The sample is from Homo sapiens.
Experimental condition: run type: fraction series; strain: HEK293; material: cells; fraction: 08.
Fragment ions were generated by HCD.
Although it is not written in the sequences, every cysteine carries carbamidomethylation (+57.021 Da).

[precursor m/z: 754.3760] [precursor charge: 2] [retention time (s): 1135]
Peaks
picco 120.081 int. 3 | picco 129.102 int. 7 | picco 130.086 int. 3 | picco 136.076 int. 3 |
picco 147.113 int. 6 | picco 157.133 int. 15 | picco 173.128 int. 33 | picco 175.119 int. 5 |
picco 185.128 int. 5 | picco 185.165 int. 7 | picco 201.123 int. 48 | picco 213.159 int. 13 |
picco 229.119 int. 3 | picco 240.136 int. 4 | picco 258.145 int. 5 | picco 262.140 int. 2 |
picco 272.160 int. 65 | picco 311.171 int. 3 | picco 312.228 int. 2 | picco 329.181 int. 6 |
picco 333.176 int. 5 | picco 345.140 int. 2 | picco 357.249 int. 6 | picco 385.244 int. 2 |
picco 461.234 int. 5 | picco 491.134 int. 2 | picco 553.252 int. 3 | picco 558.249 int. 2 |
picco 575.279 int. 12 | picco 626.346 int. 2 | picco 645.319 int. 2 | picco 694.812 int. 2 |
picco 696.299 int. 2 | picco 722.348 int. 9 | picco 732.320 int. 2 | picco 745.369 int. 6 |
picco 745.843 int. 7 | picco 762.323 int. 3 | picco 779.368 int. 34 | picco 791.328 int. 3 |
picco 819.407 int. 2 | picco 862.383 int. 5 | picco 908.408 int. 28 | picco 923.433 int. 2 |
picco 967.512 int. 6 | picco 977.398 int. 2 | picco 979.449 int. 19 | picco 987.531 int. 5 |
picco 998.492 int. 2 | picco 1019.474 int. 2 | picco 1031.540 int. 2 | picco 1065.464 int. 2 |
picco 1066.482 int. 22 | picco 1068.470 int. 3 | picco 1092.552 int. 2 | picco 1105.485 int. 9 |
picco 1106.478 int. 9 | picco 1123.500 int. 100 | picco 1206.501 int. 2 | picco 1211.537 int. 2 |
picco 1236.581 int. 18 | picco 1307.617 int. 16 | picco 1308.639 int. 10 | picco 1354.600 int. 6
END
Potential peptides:
1) SIAIGSAEGFNQADK, high
PTMs: none; Explained intensity: 81%; Cleavages seen: 13 of 14; Measured neutral mass: 1506.737 Da; Order not fixed by the main ion series: S1-I2
Ions assigned:
mz,ion
1123.500,y11
272.160,b3
201.123,b2
779.368,y7
173.128,a2
908.408,y8
1066.482,y10
979.449,y9
1236.581,y12
1307.617,y13
157.133,internal-IA-28
575.279,y5
722.348,y6
1106.478,y11-17
1105.485,y11-18
129.102,y1-18
745.369,p-18(2+)
329.181,internal-AIGS
147.113,y1
357.249,a4
258.145,internal-IGS
333.176,y3
461.234,y4
185.128,internal-IA
240.136,internal-IGS-18
120.081,immonium F
130.086,y1-17
553.252,y11-18(2+)
385.244,b4
558.249,y5-17
262.140,y2
345.140,internal-GSAE